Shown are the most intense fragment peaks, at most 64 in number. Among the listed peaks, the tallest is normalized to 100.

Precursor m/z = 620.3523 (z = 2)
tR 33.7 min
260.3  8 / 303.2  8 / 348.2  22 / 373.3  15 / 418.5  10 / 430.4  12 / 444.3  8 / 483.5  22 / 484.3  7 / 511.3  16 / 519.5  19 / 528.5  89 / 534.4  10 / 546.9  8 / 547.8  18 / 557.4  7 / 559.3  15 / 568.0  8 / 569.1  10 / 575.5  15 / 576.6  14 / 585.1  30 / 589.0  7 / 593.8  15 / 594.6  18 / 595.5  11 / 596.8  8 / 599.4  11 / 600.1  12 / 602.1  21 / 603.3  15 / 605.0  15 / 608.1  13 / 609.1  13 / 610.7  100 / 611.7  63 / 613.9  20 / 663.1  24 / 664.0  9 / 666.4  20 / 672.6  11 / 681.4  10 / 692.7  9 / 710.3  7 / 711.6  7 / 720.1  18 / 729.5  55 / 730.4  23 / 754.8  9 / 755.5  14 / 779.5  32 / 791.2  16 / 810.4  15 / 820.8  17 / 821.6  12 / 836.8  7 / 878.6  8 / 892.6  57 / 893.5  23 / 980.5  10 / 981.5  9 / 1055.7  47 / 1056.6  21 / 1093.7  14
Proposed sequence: ALYYGLEGILK
Confidence: confident
Formula: C60H94N12O16; Calculated monoisotopic mass: 1238.6911 Da; Mass error: -0.8 ppm; Bonds covered: 9 of 10; Order taken from the database: G5-L6
Annotated peaks:
m/z 260.3: y2
m/z 348.2: b3
m/z 373.3: y3
m/z 430.4: y4
m/z 511.3: b4
m/z 528.5: y9^2
m/z 559.3: y5
m/z 585.1: y10^2
m/z 681.4: b6
m/z 711.6: y7-18
m/z 729.5: y7
m/z 730.4: y7+i
m/z 810.4: b7
m/z 892.6: y8
m/z 893.5: y8+i
m/z 980.5: b9
m/z 1055.7: y9
m/z 1056.6: y9+i
m/z 1093.7: b10

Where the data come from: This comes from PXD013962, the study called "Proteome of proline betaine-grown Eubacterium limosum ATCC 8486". The origin of the sample is Eubacterium limosum. Recorded for this sample: strain: ATCC 8486; material: cells; medium: defined medium with 50 mM proline betaine; treatment: growth substrate proline betaine. The proteins had been digested by trypsin. Note that the instrument was Orbitrap Fusion. Low-resolution MS/MS; allow 0.5 m/z on fragment masses.